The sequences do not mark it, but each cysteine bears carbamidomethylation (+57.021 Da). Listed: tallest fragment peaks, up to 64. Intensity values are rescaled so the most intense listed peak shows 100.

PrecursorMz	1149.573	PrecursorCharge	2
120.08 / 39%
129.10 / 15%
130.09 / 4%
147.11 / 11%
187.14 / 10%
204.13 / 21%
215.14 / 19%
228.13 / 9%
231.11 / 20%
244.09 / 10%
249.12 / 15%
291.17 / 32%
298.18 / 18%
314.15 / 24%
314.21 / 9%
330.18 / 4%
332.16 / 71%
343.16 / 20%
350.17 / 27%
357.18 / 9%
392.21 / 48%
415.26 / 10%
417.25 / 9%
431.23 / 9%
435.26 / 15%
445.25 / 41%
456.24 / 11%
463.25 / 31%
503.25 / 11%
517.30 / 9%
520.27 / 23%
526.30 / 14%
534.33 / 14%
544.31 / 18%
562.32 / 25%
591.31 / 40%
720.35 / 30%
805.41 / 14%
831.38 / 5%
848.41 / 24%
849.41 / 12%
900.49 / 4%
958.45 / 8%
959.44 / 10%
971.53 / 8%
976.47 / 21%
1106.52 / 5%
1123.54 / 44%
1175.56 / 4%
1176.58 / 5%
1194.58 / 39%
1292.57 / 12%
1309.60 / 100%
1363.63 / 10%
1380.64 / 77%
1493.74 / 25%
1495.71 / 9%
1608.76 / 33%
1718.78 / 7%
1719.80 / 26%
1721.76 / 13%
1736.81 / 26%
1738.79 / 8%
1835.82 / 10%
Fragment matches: imm F at 120.08, y1-18 at 129.10, y1-17 at 130.09, y1 at 147.11, internal TL-28 at 187.14, y2 at 204.13, internal TL at 215.14, internal VQ at 228.13, b2-18 at 231.11, internal QD at 244.09, b2 at 249.12, y3 at 291.17, internal TLV at 314.21, b3-18 at 332.16, internal VQD at 343.16, b3 at 350.17, internal QDL at 357.18, y4 at 392.21, internal TTLV at 415.26, b4-18 at 445.25, internal LVQD at 456.24, b4 at 463.25, y5-17 at 503.25, y5 at 520.27, a5 at 534.33, b5-18 at 544.31, b5 at 562.32, y6 at 591.31, y7 at 720.35, b7 at 805.41, y8-17 at 831.38, y8 at 848.41, b8-18 at 900.49, y9-18 at 958.45, y9-17 at 959.44, b9-18 at 971.53, y9 at 976.47, y10-17 at 1106.52, y10 at 1123.54, y11-18 at 1176.58, y11 at 1194.58, y12-17 at 1292.57, y12 at 1309.60, y13-17 at 1363.63, y13 at 1380.64, y14 at 1493.74, y15 at 1608.76, y16-18 at 1718.78, y16-17 at 1719.80, y16 at 1736.81
Call: FTTLVQDLAN(deam)AFQQEAQTSGK, very strong
Mods: deamidation on N10
Formula: C100H156N26O36
Intensity explained: 88%
Bond coverage: 19 of 20
Protein: Chitotriosidase-1 (CHIT1, Q13231)
Protein positions: 155-175
Organism: Homo sapiens
Measured neutral mass: 2297.131 Da

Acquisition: This one is from Homo sapiens. Conditions of this sample: material: macrophage secretome; strain: primary macrophages; method: LC-MS/MS, Q Exactive. Digestion was done with trypsin. The peptide ions were fragmented by HCD.